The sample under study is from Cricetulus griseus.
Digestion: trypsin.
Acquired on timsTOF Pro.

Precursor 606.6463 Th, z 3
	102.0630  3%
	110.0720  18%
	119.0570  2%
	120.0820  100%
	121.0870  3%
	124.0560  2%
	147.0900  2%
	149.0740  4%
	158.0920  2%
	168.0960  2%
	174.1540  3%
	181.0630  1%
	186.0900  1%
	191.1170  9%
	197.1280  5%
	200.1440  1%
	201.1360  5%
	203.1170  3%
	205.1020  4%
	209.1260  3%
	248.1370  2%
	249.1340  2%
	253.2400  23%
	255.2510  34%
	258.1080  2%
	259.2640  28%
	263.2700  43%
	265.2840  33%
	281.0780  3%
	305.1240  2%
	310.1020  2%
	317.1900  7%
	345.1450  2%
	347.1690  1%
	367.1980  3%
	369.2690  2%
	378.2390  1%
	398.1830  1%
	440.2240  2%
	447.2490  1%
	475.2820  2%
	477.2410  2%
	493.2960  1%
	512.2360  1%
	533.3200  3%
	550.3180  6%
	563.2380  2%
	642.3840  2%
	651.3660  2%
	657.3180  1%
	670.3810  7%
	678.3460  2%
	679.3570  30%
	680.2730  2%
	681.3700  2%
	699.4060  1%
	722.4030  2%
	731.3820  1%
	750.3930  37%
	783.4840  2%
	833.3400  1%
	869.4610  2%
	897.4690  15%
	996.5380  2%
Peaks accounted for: 493.30 is b2 +[TMTpro]-ST, 550.32 is b3 +G, 679.36 is b4 +E, 750.39 is b5 +A, 897.47 is b6 +F, 996.54 is b7 +V, 475.28 is b2-H2O, 651.37 is a4, 722.40 is a5, 258.11 is internal-GEA, 120.08 is imm(F), 121.09 is imm(F) isotope
Plausible peptides:
1. [TMTpro]-STGEAFVQFASQEI (0.60)
2. something else (0.40)
Precursor neutral mass: 1816.917 Da